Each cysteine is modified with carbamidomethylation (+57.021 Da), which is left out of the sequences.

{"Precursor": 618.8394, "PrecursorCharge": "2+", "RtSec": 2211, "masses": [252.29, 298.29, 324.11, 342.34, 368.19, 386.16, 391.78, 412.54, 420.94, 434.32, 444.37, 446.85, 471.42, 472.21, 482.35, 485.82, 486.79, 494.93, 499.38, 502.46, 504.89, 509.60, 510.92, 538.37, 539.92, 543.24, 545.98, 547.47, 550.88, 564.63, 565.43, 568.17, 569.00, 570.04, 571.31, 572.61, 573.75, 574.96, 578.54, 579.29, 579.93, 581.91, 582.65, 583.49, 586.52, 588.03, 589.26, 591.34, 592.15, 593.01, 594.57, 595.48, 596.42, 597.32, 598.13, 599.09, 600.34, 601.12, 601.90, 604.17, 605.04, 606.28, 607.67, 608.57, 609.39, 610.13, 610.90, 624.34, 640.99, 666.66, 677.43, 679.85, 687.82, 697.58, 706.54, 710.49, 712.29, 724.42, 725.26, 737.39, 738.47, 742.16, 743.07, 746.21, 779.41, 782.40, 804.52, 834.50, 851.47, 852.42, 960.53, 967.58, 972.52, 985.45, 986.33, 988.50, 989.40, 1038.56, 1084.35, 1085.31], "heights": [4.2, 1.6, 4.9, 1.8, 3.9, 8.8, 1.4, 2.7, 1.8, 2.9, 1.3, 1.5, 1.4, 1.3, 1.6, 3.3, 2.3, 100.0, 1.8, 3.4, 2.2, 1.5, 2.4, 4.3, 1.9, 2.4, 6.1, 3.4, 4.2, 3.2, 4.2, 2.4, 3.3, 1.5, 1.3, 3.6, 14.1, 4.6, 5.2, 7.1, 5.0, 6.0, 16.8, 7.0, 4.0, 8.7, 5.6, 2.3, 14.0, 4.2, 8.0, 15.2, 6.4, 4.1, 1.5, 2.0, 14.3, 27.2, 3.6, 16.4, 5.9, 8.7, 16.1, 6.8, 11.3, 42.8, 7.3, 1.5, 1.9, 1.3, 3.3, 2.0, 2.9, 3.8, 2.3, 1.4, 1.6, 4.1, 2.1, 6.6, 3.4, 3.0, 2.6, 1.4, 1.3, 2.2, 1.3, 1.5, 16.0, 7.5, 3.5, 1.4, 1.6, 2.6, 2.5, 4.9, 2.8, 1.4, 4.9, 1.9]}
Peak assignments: 252.29 = y(2), 737.39 = y(7), 851.47 = y(8), 988.50 = y(9), 494.93 = y(9)++, 386.16 = b(3), 985.45 = b(9), 606.28 = y(6)-H2O, 368.19 = b(3)-H2O, 724.42 = b(6)-H2O, 782.40 = b(7)-NH3, 610.13 = precursor-H2O++, 738.47 = y(7) M+1, 852.42 = y(8) M+1, 989.40 = y(9) M+1
First choice: TFHNLEGSVVK(+6)
Match confidence: almost certain
Chemical formula: C49[13C]6H87N15O17; Precursor mass error: +3.0 ppm; Cleavages seen: 4 of 10; From protein: Endoplasmic reticulum metallopeptidase 1 (Ermp1, Q3UVK0); Neutral mass: 1235.664 Da

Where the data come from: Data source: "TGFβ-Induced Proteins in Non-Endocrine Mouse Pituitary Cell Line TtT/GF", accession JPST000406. Species: Mus musculus. Proteolytic enzyme: trypsin. Instrument | LTQ Orbitrap. Fragments were measured at unit resolution, so match them within 0.5 m/z.